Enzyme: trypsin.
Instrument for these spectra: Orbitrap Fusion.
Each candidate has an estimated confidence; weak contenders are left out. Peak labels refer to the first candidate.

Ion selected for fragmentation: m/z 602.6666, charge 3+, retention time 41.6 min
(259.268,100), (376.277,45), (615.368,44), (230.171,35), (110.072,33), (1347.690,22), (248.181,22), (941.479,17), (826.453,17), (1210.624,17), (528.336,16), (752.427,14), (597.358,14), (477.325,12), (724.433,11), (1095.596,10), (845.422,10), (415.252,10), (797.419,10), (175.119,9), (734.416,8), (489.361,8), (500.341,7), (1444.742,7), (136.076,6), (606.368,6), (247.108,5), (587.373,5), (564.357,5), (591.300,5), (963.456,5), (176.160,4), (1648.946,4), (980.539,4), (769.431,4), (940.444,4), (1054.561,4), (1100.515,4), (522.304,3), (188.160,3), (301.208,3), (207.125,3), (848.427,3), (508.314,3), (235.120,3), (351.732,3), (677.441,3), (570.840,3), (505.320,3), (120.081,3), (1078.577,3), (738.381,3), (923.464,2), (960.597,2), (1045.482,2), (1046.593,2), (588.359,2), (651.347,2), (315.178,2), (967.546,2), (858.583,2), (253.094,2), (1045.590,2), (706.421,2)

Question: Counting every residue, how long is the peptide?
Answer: It has 12 residues.

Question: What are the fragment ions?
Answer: 376.277 -> y1 +K(tmt), 477.325 -> y2 +T, 606.368 -> y3 +E, 769.431 -> y4 +Y, 826.453 -> y5 +G, 941.479 -> y6 +N(deam), 1054.561 -> y7 +L, 301.208 -> b1 +(tmt)-A, 415.252 -> b2 +N, 528.336 -> b3 +L, 615.368 -> b4 +S, 752.427 -> b5 +H, 980.539 -> b7 +LN(deam), 588.359 -> y3-H2O, 923.464 -> y6-H2O, 597.358 -> b4-H2O, 734.416 -> b5-H2O, 500.341 -> a3, 587.373 -> a4, 724.433 -> a5, 110.072 -> immonium H, 136.076 -> immonium Y, 230.171 -> cleaved tag

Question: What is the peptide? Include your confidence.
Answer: (tmt)-ANLSHLN(deam)GYETK(tmt)
Est. probability: 0.99

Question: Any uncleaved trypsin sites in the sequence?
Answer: The peptide contains none.